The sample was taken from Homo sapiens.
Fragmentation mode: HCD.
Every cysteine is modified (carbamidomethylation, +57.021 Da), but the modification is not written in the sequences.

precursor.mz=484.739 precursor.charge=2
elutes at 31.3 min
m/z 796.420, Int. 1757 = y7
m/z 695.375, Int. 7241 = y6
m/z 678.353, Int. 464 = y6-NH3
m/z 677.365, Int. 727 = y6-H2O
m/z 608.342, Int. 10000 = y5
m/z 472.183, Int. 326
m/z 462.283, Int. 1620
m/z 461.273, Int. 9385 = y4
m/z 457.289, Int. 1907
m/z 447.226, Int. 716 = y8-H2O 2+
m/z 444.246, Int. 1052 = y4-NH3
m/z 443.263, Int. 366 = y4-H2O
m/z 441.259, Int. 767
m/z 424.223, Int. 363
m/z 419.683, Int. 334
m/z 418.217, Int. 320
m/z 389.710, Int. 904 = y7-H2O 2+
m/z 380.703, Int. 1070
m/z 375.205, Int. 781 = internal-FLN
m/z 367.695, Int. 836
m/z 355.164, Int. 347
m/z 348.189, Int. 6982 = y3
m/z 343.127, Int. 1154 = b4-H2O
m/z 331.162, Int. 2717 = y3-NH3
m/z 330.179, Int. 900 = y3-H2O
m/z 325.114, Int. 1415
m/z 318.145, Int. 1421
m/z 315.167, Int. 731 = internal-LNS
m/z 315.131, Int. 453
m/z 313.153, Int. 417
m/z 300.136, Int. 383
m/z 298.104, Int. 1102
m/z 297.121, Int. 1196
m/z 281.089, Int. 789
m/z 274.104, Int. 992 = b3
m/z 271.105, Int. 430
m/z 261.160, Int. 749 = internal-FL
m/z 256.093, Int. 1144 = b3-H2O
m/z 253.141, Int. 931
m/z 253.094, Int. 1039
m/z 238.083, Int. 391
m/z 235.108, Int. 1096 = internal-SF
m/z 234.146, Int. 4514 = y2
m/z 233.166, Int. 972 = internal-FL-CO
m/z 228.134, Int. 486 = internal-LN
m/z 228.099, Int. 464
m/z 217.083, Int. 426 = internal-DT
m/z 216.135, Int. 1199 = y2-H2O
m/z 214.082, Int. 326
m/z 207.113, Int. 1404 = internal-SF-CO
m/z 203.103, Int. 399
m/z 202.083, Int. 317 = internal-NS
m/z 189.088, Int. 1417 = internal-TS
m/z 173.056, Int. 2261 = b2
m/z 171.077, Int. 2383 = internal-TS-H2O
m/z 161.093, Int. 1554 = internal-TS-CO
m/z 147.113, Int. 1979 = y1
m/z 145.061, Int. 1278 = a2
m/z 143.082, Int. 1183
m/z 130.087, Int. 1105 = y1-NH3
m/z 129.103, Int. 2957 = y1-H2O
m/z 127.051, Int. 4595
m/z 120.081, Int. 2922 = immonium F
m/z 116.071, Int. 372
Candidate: GDTSFLNSK 99%
Modified residues: none
Chemical formula: C41H65N11O16
Calculated monoisotopic mass: 967.4611 Da
Share of listed intensity explained: 75%
Bonds covered: 7 of 8
Source protein: Cdc42 effector protein 4 (CDC42EP4, Q9H3Q1)
Protein positions: 48-56
Species: Homo sapiens
Measured neutral mass: 967.463 Da
Order taken from the database: G1-D2